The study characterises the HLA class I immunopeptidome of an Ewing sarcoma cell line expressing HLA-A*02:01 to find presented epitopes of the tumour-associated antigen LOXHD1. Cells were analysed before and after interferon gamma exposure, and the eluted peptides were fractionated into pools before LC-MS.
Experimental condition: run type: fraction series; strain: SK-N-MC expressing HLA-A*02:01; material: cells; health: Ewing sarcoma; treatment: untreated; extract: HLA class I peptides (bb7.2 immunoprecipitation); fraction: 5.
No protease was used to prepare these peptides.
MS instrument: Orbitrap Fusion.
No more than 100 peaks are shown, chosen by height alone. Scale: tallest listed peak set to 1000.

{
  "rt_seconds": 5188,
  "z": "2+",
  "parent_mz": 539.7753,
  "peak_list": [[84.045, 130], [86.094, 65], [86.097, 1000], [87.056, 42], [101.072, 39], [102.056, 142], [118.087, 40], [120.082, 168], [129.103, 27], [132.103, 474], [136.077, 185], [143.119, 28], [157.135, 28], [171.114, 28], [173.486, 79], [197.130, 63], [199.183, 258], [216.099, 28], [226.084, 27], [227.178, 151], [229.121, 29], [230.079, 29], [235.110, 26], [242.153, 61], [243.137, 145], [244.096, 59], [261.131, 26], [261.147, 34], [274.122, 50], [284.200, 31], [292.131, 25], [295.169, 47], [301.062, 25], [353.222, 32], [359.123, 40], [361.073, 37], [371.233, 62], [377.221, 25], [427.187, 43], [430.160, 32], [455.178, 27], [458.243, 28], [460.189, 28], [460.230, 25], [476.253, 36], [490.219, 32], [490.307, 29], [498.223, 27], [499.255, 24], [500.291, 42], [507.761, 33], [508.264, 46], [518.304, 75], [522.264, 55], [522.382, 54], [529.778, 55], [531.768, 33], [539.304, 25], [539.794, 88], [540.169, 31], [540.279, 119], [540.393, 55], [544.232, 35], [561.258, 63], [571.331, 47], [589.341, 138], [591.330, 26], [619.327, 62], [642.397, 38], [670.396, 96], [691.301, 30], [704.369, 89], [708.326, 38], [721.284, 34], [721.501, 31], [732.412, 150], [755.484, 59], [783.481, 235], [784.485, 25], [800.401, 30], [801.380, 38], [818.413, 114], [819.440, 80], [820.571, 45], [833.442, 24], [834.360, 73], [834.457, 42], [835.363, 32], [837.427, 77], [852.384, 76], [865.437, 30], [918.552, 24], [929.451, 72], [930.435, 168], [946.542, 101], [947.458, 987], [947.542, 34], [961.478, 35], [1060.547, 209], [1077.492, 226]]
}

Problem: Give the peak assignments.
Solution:
  132.103 y1
  261.147 y2
  490.219 y4
  561.258 y5
  708.326 y6
  852.384 y8
  227.178 b2
  284.200 b3
  371.233 b4
  518.304 b5
  589.341 b6
  704.369 b7
  818.413 b8
  947.458 b9
  243.137 y2-H2O
  544.232 y5-NH3
  691.301 y6-NH3
  353.222 b4-H2O
  500.291 b5-H2O
  571.331 b6-H2O
  800.401 b8-H2O
  801.380 b8-NH3
  929.451 b9-H2O
  930.435 b9-NH3
  199.183 a2
  490.307 a5
  143.119 int(LG-CO)
  171.114 int(LG)
  216.099 int(NE-CO)
  226.084 int(NE-H2O)
  230.079 int(DN)
  235.110 int(SF)
  244.096 int(NE)
  274.122 int(GSF-H2O)
  292.131 int(GSF)
  359.123 int(DNE)
  430.160 int(ADNE)
  84.045 immonium E-H2O
  86.097 immonium L/I
  87.056 immonium N
  102.056 immonium E
  120.082 immonium F

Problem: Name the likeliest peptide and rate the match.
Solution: LLGSFADNEL [99%]

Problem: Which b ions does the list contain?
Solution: b2, b3, b4, b5, b6, b7, b8 and b9.